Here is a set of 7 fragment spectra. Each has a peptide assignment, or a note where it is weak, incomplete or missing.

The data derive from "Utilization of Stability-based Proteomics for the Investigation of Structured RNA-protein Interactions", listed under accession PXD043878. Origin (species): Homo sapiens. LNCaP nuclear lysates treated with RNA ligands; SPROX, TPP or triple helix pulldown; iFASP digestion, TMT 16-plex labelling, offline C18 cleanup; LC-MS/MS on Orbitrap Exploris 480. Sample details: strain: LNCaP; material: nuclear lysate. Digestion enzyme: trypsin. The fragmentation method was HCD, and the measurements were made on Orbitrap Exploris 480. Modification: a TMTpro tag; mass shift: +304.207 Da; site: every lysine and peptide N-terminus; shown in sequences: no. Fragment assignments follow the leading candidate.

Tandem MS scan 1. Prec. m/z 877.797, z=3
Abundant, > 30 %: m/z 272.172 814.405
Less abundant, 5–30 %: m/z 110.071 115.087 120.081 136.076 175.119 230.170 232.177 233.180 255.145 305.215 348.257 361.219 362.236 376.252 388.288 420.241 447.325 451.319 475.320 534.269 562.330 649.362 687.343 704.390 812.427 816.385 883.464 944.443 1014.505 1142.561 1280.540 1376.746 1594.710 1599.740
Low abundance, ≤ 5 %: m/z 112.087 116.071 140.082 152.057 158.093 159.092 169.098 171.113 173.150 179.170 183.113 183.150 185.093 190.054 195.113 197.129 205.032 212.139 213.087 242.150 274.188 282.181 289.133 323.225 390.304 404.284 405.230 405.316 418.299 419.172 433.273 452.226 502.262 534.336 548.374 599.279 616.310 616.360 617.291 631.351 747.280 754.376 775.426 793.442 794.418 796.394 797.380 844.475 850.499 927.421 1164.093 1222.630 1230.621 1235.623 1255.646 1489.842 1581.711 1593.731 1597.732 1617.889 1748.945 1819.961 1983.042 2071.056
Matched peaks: 175.119 [y1 +R], 272.172 [y2 +P], 502.262 [y4 +TE], 616.310 [y5 +N], 687.343 [y6 +A], 816.385 [y7 +E], 944.443 [y8 +Q], 1376.746 [y9 +K], 1489.842 [y10 +L], 1617.889 [y11 +Q], 1819.961 [y13 +AM], 1983.042 [y14 +Y], 376.252 [b1 +A], 562.330 [b2 +W], 649.362 [b3 +S], 812.427 [b4 +Y], 883.464 [b5 +A], 1014.505 [b6 +M], 1142.561 [b7 +Q], 1255.646 [b8 +L], 844.475 [b9(2+) +K], 158.093 [y1-NH3], 255.145 [y2-NH3], 599.279 [y5-NH3], 927.421 [y8-NH3], 631.351 [b3-H2O], 794.418 [b4-H2O], 348.257 [a1], 534.336 [a2], 242.150 [internal-QL], 112.087 [imm(R-NH3)], 136.076 [imm(Y)], 159.092 [imm(W)], 305.215 [tag ion]
Interpretation: AWSYAMQLKQEANTEPR, 0.99
Matched intensity: 46%; Cleavages seen: 15 of 16; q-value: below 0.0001; From protein: Signal recognition particle subunit SRP68 (SRP68, Q9UHB9); Position in protein: 134-150; Protein's organism: Homo sapiens

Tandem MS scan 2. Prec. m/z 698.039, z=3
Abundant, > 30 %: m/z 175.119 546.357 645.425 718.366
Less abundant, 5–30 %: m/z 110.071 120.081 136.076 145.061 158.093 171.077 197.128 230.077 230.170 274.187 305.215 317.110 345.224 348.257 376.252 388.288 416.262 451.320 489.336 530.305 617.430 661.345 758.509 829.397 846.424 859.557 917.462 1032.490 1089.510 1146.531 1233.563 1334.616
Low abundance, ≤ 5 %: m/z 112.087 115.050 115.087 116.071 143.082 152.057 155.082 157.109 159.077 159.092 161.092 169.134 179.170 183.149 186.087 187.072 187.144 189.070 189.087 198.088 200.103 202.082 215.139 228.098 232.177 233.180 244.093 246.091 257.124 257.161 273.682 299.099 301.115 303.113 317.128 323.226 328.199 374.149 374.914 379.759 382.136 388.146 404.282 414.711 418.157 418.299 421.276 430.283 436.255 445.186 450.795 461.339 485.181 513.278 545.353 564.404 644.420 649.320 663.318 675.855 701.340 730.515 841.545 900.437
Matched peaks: 175.119 [y1 +R], 274.187 [y2 +V], 345.224 [y3 +A], 416.262 [y4 +A], 530.305 [y5 +N], 661.345 [y6 +M], 718.366 [y7 +G], 846.424 [y8 +Q], 917.462 [y9 +A], 1032.490 [y10 +D], 1089.510 [y11 +G], 1146.531 [y12 +G], 1233.563 [y13 +S], 1334.616 [y14 +T], 376.252 [b1 +A], 489.336 [b2 +I], 546.357 [b3 +G], 645.425 [b4 +V], 758.509 [b5 +L], 859.557 [b6 +T], 157.109 [y1-H2O], 158.093 [y1-NH3], 257.161 [y2-NH3], 328.199 [y3-NH3], 513.278 [y5-NH3], 701.340 [y7-NH3], 829.397 [y8-NH3], 900.437 [y9-NH3], 841.545 [b6-H2O], 348.257 [a1], 461.339 [a2], 617.430 [a4], 730.515 [a5], 115.050 [internal-GG], 115.087 [internal-AA-CO], 143.082 [internal-AA], 145.061 [internal-SG], 159.077 [internal-DA-CO], 161.092 [internal-TS-CO], 171.077 [internal-TS-H2O], 186.087 [internal-QG], 187.072 [internal-DA], 187.144 [internal-LT-CO], 189.070 [internal-GM], 189.087 [internal-TS], 197.128 [internal-LT-H2O], 200.103 [internal-AQ], 202.082 [internal-SGG], 215.139 [internal-LT], 230.077 [internal-GGD], 244.093 [internal-GDA], 246.091 [internal-MN], 257.124 [internal-AQG], 301.115 [internal-GGDA], 303.113 [internal-GMN], 317.110 [internal-SGGD], 317.128 [internal-QGM], 374.149 [internal-GMNA], 112.087 [imm(R-NH3)], 305.215 [tag ion]
Interpretation: AIGVLTSGGDAQGMNAAVR, 0.99
Matched intensity: 81%; Cleavages seen: 18 of 18; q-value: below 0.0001

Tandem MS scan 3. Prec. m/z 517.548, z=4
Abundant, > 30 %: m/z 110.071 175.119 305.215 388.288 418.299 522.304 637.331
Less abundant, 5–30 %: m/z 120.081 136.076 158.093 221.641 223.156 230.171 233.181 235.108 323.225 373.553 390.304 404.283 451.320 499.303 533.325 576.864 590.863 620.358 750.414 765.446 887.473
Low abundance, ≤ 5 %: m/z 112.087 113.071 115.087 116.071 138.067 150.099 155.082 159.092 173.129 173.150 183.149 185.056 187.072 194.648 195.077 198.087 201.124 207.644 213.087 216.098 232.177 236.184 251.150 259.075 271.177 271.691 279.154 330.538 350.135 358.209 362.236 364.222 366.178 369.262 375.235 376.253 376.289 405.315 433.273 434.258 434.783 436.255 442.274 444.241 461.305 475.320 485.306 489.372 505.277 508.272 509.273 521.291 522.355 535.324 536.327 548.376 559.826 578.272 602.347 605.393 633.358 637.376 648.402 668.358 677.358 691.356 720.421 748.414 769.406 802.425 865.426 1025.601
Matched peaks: 175.119 [y1 +R], 375.235 [y3 +SL], 522.304 [y4 +F], 637.331 [y5 +D], 750.414 [y6 +I], 887.473 [y7 +H], 444.241 [y7(2+)], 418.299 [b1 +L], 533.325 [b2 +D], 620.358 [b3 +S], 748.414 [b4 +Q], 590.863 [b5(2+) +K], 158.093 [y1-NH3], 271.177 [y2-NH3], 358.209 [y3-NH3], 505.277 [y4-NH3], 602.347 [b3-H2O], 390.304 [a1], 720.421 [a4], 173.129 [internal-SL-CO], 198.087 [internal-SQ-H2O], 201.124 [internal-SL], 216.098 [internal-SQ], 223.156 [internal-HI-CO], 235.108 [internal-FS], 251.150 [internal-HI], 350.135 [internal-DFS], 366.178 [internal-HID], 648.402 [internal-SQK], 110.071 [imm(H)], 112.087 [imm(R-NH3)], 120.081 [imm(F)], 305.215 [tag ion]
Interpretation: LDSQKHIDFSLR, 0.99
Matched intensity: 62%; Cleavages seen: 10 of 11; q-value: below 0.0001; From protein: Small ribosomal subunit protein uS4 (RPS9, P46781); Position in protein: 151-162; Protein's organism: Homo sapiens

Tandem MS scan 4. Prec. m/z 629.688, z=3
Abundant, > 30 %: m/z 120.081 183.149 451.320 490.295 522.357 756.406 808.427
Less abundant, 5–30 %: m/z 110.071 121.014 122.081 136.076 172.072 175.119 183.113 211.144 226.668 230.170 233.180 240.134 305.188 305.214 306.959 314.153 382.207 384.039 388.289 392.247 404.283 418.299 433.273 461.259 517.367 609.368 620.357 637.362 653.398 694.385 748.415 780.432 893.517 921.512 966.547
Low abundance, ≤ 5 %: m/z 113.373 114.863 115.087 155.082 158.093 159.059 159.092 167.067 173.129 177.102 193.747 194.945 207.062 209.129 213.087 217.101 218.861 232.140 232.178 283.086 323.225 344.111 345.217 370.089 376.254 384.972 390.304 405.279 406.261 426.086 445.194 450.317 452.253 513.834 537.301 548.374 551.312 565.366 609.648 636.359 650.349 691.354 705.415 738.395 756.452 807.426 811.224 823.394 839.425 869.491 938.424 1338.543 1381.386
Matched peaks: 451.320 [y1 +K], 522.357 [y2 +A], 653.398 [y3 +M], 756.406 [y4 +C], 869.491 [y5 +I], 966.547 [y6 +P], 433.273 [b1 +Q], 490.295 [b2 +G], 637.362 [b3 +F], 694.385 [b4 +G], 808.427 [b5 +N], 921.512 [b6 +L], 738.395 [y4-H2O], 405.279 [a1], 609.368 [a3], 780.432 [a5], 893.517 [a6], 172.072 [internal-GN], 183.149 [internal-LP-CO], 211.144 [internal-LP], 217.101 [internal-IC], 314.153 [internal-PIC], 382.207 [internal-GNLP], 445.194 [internal-PICM], 120.081 [imm(F)], 305.214 [tag ion]
Interpretation: QGFGNLPICMAK, 0.99
Matched intensity: 63%; Cleavages seen: 11 of 11; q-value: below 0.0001

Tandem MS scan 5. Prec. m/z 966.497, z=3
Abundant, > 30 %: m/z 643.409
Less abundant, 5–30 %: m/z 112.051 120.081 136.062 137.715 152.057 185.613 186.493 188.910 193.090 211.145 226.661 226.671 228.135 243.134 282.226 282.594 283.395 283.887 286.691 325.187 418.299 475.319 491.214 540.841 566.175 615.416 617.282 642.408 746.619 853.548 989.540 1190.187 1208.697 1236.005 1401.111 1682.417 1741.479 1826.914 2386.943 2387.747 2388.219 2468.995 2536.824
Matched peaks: 418.299 [b1 +L], 475.319 [b2 +G], 643.409 [b4 +PA], 853.548 [b6 +PL], 615.416 [a4], 325.187 [internal-PLN], 491.214 [internal-PTYE], 120.081 [imm(F)]
Interpretation: LGPAPLNLEVPTYEFTSDDM(+15.99)VIVG, 0.60

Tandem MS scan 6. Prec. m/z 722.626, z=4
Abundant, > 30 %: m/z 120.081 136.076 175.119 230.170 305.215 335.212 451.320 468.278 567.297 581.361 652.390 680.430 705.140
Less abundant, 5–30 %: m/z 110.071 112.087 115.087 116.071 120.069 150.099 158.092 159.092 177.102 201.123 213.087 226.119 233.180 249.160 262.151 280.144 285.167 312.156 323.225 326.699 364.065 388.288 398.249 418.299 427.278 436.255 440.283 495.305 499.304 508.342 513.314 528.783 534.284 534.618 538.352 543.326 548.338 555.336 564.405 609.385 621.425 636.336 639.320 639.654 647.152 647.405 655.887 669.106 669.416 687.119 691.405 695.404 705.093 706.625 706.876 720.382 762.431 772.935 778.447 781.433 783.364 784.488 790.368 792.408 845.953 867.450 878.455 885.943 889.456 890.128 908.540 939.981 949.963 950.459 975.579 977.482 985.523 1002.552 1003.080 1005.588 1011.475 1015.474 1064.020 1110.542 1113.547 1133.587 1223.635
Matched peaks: 175.119 [y1 +R], 669.416 [y5], 335.212 [y5(2+)], 1002.552 [y8 +GFE], 1133.587 [y9 +M], 567.297 [y9(2+)], 468.278 [b1 +Y], 581.361 [b2 +L], 680.430 [b3 +V], 908.540 [b5 +LD], 158.092 [y1-NH3], 427.278 [y3-NH3], 555.336 [y4-NH3], 652.390 [y5-NH3], 326.699 [y5-NH3(2+)], 781.433 [y6-NH3], 985.523 [y8-NH3], 440.283 [a1], 706.625 [precursor-CH4SO(4+)], 398.249 [internal-QIR], 495.305 [internal-PQIR], 112.087 [imm(R-NH3)], 120.081 [imm(F)], 136.076 [imm(Y)], 305.215 [tag ion], 706.876 [precursor-CH4SO(4+)+i]
Interpretation: YLVLDEADRM(+15.99)LDMGFEPQIRR, 0.90
Matched intensity: 46%; Cleavages seen: 8 of 20; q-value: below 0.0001

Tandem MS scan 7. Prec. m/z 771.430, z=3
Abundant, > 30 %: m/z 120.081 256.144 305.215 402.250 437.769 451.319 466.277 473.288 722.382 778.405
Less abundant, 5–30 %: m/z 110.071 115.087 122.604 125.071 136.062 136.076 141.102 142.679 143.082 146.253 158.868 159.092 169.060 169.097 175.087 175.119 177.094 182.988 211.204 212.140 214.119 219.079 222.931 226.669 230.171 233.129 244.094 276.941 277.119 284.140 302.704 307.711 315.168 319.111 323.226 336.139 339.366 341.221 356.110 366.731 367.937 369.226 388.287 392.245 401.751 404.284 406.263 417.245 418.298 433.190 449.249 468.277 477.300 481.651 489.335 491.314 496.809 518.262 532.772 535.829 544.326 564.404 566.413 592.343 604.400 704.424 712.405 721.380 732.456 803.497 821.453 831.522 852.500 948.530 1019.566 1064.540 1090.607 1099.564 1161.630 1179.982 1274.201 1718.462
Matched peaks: 175.119 [y1 +R], 369.226 [y3 +PP], 466.277 [y4 +P], 392.245 [b1 +S], 491.314 [b2 +V], 604.400 [b3 +L], 732.456 [b4 +Q], 803.497 [b5 +A], 449.249 [y4-NH3], 948.530 [y9-CH4SO], 1019.566 [y10-CH4SO], 1090.607 [y11-CH4SO], 1161.630 [y12-CH4SO], 305.215 [tag ion]
Interpretation: SVLQAAAAAAAAASM(+15.99)QLPPPR, 0.90
Matched intensity: 19%; Cleavages seen: 8 of 20; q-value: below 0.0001; From protein: TOX high mobility group box family member 4 (TOX4, O94842); Position in protein: 422-442; Protein's organism: Homo sapiens